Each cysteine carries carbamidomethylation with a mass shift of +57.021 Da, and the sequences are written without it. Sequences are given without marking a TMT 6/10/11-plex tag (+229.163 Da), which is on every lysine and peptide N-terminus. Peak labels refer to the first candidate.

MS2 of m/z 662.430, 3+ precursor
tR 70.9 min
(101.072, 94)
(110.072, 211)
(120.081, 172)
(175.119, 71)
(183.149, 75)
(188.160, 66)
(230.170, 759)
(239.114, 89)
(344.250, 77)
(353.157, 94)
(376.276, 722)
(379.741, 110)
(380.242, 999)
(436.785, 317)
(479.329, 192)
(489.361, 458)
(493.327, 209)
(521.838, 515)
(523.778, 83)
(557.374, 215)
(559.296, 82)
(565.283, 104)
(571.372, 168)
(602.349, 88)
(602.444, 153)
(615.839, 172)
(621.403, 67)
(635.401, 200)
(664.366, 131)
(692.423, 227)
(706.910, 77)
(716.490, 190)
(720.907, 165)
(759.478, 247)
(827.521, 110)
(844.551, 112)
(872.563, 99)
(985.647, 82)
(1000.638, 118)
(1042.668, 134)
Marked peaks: y1 +K = 376.276, y2 +L = 489.361, y3 +L = 602.444, y4 +N = 716.490, y5 +Q = 844.551, y7 +GV = 1000.638, b3 +GKD = 759.478, b3²⁺ = 380.242, b4 +L = 872.563, b4²⁺ = 436.785, b5 +I = 985.647, b5²⁺ = 493.327, b6 +G = 1042.668, b6²⁺ = 521.838, b7²⁺ +V = 571.372, b8²⁺ +Q = 635.401, b9²⁺ +N = 692.423, y5-NH3 = 827.521, Imm-Q = 101.072, tag ion = 230.170
Ranked matches:
1. GKDLIGVQNLLK - 99%
Elemental formula: C82[13C]12H164N19[15N]3O23; Theoretical neutral mass: 1984.2653 Da; Measured neutral mass: 1984.268 Da

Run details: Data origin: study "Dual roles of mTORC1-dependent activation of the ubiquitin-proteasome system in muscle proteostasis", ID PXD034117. The sample was obtained from Mus musculus. Experimental condition: material: skeletal muscle. Peptides were generated by digestion with trypsin. Data were collected on Q Exactive HF.